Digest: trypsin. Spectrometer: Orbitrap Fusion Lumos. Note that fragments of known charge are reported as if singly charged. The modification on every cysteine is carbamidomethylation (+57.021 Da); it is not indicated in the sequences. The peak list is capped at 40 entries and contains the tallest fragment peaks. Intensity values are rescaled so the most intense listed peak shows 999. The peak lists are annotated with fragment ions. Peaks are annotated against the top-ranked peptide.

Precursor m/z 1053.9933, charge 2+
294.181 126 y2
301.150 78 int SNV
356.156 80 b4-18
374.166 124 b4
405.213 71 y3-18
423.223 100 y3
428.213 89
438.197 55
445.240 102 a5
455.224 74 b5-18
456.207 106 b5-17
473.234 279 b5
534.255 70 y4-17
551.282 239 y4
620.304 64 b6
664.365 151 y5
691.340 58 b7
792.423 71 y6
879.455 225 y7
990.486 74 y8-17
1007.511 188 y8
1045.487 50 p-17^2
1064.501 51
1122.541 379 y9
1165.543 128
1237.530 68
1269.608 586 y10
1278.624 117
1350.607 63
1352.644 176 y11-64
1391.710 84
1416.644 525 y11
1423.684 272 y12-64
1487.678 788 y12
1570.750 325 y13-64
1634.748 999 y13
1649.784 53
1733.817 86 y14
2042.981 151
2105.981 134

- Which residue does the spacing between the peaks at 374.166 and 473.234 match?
  Gap 99.068: valine (V), residue mass 99.068.

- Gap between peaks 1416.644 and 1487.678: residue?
  Observed difference: 71.034. Matching residue: alanine (A). Residue mass: 71.037.

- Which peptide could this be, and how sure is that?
  ATSNVFAM(ox)FDQSQIQEFK (prob. 0.99)

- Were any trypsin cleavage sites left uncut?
  No site was missed.